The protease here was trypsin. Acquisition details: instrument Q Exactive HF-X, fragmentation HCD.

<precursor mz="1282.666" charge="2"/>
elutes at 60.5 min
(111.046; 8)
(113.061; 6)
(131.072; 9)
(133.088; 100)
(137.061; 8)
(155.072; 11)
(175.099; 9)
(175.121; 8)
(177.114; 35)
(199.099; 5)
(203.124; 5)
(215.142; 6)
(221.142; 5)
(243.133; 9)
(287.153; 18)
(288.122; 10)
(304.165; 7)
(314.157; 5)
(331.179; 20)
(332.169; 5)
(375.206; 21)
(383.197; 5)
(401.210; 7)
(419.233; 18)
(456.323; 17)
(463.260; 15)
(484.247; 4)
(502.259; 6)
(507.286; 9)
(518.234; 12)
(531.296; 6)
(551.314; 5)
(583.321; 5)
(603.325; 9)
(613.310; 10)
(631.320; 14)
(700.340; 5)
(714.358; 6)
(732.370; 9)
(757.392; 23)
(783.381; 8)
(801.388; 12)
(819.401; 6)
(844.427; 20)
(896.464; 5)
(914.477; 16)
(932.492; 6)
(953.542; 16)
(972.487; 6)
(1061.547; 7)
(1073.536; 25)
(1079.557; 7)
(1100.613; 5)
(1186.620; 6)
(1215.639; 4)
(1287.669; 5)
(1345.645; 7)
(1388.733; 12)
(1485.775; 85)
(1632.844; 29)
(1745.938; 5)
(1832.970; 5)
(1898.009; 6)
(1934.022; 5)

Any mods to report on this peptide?
No, there is none to report.

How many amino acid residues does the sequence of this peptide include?
Its length is 23 residues.

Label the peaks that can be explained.
| m/z | ion |
|---|---|
| 1485.78 | y13 |
| 1632.84 | y14 |
| 1073.54 | y9 |
| 757.39 | y6 |
| 844.43 | y7 |
| 914.48 | b9-18 |
| 631.32 | b6 |
| 801.39 | b8-18 |
| 518.23 | b5 |
| 288.12 | int(TEG) |
| 613.31 | b6-18 |
| 603.33 | a6 |
| 732.37 | b7 |
| 175.12 | y1 |
| 304.17 | y2 |
| 1061.55 | b10-18 |
| 401.21 | int(TEGI) |
| 1079.56 | b10 |
| 531.30 | y4 |
| 714.36 | b7-18 |
| 1186.62 | y10 |
| 215.14 | int(IT) |
| 819.40 | b8 |
| 972.49 | y8 |
| 932.49 | b9 |
| 1287.67 | y11 |
| 332.17 | b3 |
| 1745.94 | y15 |
| 1832.97 | y16 |
| 1934.02 | y17 |
| 314.16 | b3-18 |
| 203.12 | a2 |

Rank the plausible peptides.
* MVTEGITSLFPTTITQSPENIER, probability 0.99

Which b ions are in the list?
b3, b5, b6, b7, b8, b9 and b10.

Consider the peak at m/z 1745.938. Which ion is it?
Assignment for m/z 1745.938: y15, i.e. the last 15 residues (LFPTTITQSPENIER), charge 1+.

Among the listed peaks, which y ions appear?
y1, y2, y4, y6, y7, y8, y9, y10, y11, y13, y14, y15, y16 and y17.